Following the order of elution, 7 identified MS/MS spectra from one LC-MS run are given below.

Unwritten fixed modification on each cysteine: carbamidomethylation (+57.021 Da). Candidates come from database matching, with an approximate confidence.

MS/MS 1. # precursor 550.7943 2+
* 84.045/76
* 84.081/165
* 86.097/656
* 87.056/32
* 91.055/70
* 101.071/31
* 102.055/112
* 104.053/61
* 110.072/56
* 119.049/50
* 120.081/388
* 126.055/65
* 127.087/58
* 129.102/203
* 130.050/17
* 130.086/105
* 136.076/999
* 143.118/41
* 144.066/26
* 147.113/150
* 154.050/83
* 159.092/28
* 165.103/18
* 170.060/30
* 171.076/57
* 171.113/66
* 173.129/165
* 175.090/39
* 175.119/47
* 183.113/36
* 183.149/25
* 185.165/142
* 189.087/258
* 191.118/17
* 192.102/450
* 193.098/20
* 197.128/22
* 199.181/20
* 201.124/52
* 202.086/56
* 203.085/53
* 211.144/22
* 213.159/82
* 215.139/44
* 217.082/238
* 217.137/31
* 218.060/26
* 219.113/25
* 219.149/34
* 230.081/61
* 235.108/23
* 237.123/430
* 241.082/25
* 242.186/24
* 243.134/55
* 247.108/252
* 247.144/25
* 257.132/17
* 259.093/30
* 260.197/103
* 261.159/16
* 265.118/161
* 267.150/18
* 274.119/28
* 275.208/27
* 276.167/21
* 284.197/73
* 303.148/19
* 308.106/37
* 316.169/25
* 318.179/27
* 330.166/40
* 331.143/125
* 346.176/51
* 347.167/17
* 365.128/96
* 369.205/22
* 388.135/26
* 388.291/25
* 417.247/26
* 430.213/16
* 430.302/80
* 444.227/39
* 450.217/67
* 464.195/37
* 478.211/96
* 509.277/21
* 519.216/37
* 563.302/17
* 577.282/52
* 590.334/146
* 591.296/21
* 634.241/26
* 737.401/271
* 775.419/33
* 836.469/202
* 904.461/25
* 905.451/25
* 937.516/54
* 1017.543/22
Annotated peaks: Imm-K-NH3 = 84.081 | Imm-L/I = 86.097 | Imm-F = 120.081 | y1-H2O = 129.102 | y1-NH3 = 130.086 | Imm-Y = 136.076 | int. GL-CO = 143.118 | y1 = 147.113 | int. GL = 171.113 | int. TV-CO = 173.129 | int. TV-H2O = 183.113 | int. TV = 201.124 | int. CG = 218.060 | int. VF-CO = 219.149 | a2 = 237.123 | y2-H2O = 242.186 | b2-H2O = 247.108 | int. VF = 247.144 | y2 = 260.197 | b2 = 265.118 | int. GLI = 284.197 | int. FC = 308.106 | int. CGL = 331.143 | b3-H2O = 346.176 | int. FCG = 365.128 | y6++ = 369.205 | y4 = 430.302 | int. CGLI = 444.227 | int. VFCG = 464.195 | int. FCGL = 478.211 | y5 = 590.334 | y6 = 737.401 | y7 = 836.469 | y8 = 937.516
First choice: YTVFCGLIK
Probability correct: 99%
Calculated monoisotopic mass: 1099.5736 Da | Precursor error: +0.4 ppm | Matched intensity: 62% | Backbone bonds with an ion: 7 of 8 | Organism: Dicentrarchus labrax | Residues whose order the peaks leave open: G6-L7
Probably mixed in: SELVAMLEEEELKK, charge 3, m/z 549.96; its peaks: b2 = 217.082 | y2 = 275.208 | b3 = 330.166 | y3 = 388.291 | y6 = 775.419 | y7 = 904.461 | y8 = 1017.543

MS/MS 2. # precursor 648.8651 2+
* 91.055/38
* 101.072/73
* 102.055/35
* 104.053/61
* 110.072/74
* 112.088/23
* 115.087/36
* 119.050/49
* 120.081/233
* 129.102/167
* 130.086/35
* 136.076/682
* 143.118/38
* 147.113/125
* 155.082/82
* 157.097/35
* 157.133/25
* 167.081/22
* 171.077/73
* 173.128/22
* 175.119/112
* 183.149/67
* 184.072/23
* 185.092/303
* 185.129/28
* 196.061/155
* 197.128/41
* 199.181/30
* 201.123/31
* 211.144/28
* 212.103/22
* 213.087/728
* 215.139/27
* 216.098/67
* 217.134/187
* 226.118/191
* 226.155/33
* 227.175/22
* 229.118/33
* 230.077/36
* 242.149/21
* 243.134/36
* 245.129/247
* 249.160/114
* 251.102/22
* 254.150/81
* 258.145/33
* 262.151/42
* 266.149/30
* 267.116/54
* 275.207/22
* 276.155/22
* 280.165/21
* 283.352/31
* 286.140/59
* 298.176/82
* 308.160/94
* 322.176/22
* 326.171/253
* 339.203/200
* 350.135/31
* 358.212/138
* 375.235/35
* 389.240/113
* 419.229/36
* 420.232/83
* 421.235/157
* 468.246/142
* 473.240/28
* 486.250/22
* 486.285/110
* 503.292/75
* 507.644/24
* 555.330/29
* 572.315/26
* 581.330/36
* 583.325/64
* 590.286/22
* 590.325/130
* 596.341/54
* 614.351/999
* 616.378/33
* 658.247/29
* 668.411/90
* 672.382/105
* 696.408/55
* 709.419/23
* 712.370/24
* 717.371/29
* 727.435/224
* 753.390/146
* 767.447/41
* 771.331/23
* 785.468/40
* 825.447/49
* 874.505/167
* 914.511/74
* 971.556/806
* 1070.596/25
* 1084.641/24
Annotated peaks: Imm-Q = 101.072 | Imm-E = 102.055 | Imm-F = 120.081 | y1-H2O = 129.102 | y1-NH3 = 130.086 | y1 = 147.113 | int. PI-CO = 183.149 | a2 = 185.092 | int. PI = 211.144 | b2 = 213.087 | int. LE-CO = 215.139 | int. PF-CO = 217.134 | int. PQ = 226.118 | int. QL = 242.149 | int. LE = 243.134 | int. PF = 245.129 | y2-H2O = 258.145 | y2 = 276.155 | a3 = 298.176 | b3-H2O = 308.160 | b3 = 326.171 | int. LPQ = 339.203 | int. IPF = 358.212 | y3 = 389.240 | int. PQLE = 468.246 | y8++ = 486.285 | int. PFLPQ = 583.325 | y5-H2O = 596.341 | y5 = 614.351 | int. PFLPQL = 696.408 | y6-H2O = 709.419 | y6 = 727.435 | y7 = 874.505 | y8 = 971.556 | y9 = 1084.641
First choice: DPIPFLPQLEK
Probability correct: 99%
Calculated monoisotopic mass: 1295.7125 Da | Precursor error: +2.4 ppm | Matched intensity: 61% | Backbone bonds with an ion: 8 of 10 | Organism: Dicentrarchus labrax | Residues whose order the peaks leave open: D1-P2, P7-Q8

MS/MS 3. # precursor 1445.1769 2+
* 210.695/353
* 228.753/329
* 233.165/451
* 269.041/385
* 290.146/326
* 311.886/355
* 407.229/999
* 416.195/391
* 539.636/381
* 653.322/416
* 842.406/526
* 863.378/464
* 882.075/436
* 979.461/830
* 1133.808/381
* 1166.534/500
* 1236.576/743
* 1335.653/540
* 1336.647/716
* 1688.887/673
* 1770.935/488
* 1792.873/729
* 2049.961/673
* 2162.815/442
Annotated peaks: a2 = 233.165 | y3 = 407.229 | y5-H2O = 653.322 | y7 = 842.406 | b7 = 863.378 | y8 = 979.461 | y10 = 1236.576 | y11 = 1335.653 | y11 M+1 = 1336.647 | y15 = 1792.873
First choice: LFACQQDFSPFNVVAWHGNYTPYK
Probability correct: 90%
Calculated monoisotopic mass: 2888.3381 Da | Precursor error: +0.4 ppm | Matched intensity: 51% | Backbone bonds with an ion: 7 of 23 | Organism: Dicentrarchus labrax | Residues whose order the peaks leave open: L1-D7, F8-S9, P10-V13, A15-W16, G18-T21, P22-K24

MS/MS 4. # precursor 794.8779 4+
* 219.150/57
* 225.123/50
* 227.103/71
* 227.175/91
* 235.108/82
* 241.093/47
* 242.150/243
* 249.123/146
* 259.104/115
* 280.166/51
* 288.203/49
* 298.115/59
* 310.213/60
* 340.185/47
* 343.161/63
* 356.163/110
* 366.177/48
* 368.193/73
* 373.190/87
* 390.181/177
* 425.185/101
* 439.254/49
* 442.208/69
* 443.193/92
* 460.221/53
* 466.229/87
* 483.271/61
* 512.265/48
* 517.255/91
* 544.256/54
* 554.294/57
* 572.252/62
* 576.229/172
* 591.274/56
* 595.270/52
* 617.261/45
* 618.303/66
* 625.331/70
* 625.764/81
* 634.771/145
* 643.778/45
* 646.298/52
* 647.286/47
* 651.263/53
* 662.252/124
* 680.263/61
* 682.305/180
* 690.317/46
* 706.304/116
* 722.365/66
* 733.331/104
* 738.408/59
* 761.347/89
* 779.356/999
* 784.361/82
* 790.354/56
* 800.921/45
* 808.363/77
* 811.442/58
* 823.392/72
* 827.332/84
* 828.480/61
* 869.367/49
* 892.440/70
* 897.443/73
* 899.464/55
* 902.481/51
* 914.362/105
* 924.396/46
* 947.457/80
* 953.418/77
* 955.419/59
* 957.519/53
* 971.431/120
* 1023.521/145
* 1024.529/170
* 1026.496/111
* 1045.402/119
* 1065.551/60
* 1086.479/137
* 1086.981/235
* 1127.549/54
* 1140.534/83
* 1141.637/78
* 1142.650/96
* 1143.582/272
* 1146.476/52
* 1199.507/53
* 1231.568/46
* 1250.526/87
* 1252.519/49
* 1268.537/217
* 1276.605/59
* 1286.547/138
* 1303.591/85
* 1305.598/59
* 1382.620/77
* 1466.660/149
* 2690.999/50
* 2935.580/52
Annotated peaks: a2 = 219.150 | y7++ = 390.181 | int. DILP = 439.254 | y4 = 466.229 | b4 = 483.271 | int. PSEFD = 576.229 | y5 = 595.270 | y6 = 682.305 | y7-H2O = 761.347 | y7 = 779.356 | b7 = 784.361 | y8 = 892.440 | b8 = 897.443 | b9 = 1026.496 | b18++ = 1086.479 | b18++ M+1 = 1086.981 | b10 = 1140.534 | b11 = 1303.591 | b12 = 1466.660
First choice: VFVHGDELENYYKEFDADILPSEFDGK
Probability correct: 99%
Calculated monoisotopic mass: 3175.4662 Da | Precursor error: +5.1 ppm | Matched intensity: 31% | Backbone bonds with an ion: 13 of 26 | Organism: Dicentrarchus labrax | Residues whose order the peaks leave open: V1-H4, G5-E7, K13-D18, F24-K27

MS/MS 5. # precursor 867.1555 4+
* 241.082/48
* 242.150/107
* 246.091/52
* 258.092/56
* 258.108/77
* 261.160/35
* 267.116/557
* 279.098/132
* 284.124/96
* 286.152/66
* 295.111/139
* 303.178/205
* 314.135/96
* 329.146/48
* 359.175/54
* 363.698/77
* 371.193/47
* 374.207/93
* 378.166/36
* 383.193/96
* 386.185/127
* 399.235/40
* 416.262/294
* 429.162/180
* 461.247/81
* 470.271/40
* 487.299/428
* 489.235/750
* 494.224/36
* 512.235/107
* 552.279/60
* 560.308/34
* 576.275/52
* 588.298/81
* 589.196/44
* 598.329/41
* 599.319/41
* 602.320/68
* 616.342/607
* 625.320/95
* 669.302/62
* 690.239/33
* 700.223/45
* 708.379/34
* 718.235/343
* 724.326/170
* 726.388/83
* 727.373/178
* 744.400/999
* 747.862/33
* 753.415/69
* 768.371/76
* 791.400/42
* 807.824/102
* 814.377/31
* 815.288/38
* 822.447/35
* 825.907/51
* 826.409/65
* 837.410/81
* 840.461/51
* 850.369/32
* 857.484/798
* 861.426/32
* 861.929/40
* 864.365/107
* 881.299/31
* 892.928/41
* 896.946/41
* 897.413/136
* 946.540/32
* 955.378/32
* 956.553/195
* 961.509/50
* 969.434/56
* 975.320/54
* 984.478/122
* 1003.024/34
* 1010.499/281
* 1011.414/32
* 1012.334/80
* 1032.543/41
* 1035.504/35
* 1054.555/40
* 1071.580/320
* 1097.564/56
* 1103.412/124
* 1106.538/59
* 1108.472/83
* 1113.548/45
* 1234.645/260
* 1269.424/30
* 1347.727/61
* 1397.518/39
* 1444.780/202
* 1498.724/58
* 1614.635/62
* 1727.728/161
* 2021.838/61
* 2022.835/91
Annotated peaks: int. IQ = 242.150 | int. PC = 258.092 | int. QE = 258.108 | a2 = 267.116 | int. YD = 279.098 | int. PGE = 284.124 | y2-NH3 = 286.152 | b2 = 295.111 | y2 = 303.178 | int. PTD = 314.135 | int. QEA = 329.146 | y6-H2O++ = 363.698 | int. IQE = 371.193 | int. PLY = 374.207 | int. YDV = 378.166 | int. PGEV = 383.193 | int. PCK = 386.185 | y3-NH3 = 399.235 | y3 = 416.262 | int. PTDD = 429.162 | y4-NH3 = 470.271 | y4 = 487.299 | int. PLYD = 489.235 | int. PGEVE = 512.235 | int. PTDDC = 589.196 | y5-H2O = 598.329 | y5-NH3 = 599.319 | y5 = 616.342 | int. PGEVEL = 625.320 | int. PCKPGE = 669.302 | int. PTDDCE = 718.235 | y6-H2O = 726.388 | y6-NH3 = 727.373 | y6 = 744.400 | y7-NH3 = 840.461 | y7 = 857.484 | y8 = 956.553 | b17++ = 1011.414 | b8 = 1012.334 | y9-NH3 = 1054.555 | y9 = 1071.580 | y10 = 1234.645 | b10 = 1269.424 | y11 = 1347.727 | b11 = 1397.518 | y12 = 1444.780 | b17 = 2021.838 | b17 M+1 = 2022.835
First choice: MYPTDDCEPCKPGEVELPLYDVIQEALQR
Probability correct: 99%
Calculated monoisotopic mass: 3464.5938 Da | Precursor error: -0.3 ppm | Matched intensity: 72% | Backbone bonds with an ion: 15 of 28 | Organism: Dicentrarchus labrax | Residues whose order the peaks leave open: M1-Y2, P3-E8, P9-C10, P12-L17, Q28-R29

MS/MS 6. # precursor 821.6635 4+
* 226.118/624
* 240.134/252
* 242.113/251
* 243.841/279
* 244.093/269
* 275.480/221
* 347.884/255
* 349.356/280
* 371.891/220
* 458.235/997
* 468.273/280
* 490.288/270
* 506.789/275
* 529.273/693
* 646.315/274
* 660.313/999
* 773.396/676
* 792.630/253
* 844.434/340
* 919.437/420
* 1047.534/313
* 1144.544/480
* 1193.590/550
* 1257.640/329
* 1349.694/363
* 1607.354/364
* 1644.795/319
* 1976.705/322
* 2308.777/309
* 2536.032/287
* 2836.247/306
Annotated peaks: int. PQ = 226.118 | y4 = 458.235 | y5 = 529.273 | y6 = 660.313 | y7 = 773.396 | y8 = 844.434 | b8 = 919.437 | b10 = 1144.544 | y11 = 1193.590 | b11 = 1257.640 | y13 = 1349.694
First choice: TPDDILTYPQLFAAGMLSGVFTTAIMAPGER
Probability correct: 90%
Calculated monoisotopic mass: 3282.6305 Da | Precursor error: -1.7 ppm | Matched intensity: 54% | Backbone bonds with an ion: 10 of 30 | Residues whose order the peaks leave open: T1-Y8, P9-Q10, F12-S18, G19-V20, F21-T23, P28-R31

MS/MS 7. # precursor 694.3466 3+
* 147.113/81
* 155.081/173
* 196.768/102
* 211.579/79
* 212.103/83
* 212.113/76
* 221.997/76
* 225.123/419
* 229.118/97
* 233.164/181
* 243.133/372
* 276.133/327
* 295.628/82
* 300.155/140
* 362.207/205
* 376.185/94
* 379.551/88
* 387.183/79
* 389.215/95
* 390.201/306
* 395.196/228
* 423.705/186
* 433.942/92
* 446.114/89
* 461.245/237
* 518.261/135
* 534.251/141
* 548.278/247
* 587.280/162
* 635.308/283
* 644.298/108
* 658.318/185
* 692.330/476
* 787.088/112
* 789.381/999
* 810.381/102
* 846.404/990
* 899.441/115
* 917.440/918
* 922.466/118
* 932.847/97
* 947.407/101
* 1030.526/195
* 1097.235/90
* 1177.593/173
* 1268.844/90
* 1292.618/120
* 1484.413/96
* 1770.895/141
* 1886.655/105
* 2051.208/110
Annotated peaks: int. GP = 155.081 | int. GPG = 212.103 | b2-H2O = 225.123 | int. LD = 229.118 | b2 = 243.133 | int. FQ = 276.133 | int. ALD = 300.155 | a3 = 362.207 | int. LDF = 376.185 | int. SALD = 387.183 | int. LFQ = 389.215 | b3 = 390.201 | y9++ = 395.196 | y10++ = 423.705 | y5 = 461.245 | b4 = 518.261 | y6 = 548.278 | b5-H2O = 587.280 | y7 = 635.308 | b6-H2O = 658.318 | y8 = 692.330 | y9 = 789.381 | y10 = 846.404 | y11 = 917.440 | y12 = 1030.526 | y13 = 1177.593 | y14 = 1292.618
First choice: [Acetyl]-SLFQSALDFLAGPGSSGAASR
Probability correct: 99%
Calculated monoisotopic mass: 2080.0225 Da | Precursor error: -2.2 ppm | Matched intensity: 76% | Backbone bonds with an ion: 13 of 20 | Organism: Dicentrarchus labrax | Residues whose order the peaks leave open: S1-L2, S5-L7, G17-R21

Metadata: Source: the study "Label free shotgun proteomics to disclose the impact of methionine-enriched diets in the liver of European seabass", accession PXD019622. This one is from Dicentrarchus labrax. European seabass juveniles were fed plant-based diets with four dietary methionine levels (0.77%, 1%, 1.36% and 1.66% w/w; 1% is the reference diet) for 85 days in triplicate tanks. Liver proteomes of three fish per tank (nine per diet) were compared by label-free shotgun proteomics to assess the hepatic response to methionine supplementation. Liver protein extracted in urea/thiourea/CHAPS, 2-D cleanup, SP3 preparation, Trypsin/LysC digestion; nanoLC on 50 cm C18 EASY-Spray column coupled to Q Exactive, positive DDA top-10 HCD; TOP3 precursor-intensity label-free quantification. Conditions of this sample: material: liver; time: 85 days of feeding. Peptides were generated by digestion with trypsin. Mass spectrometer used: Q Exactive.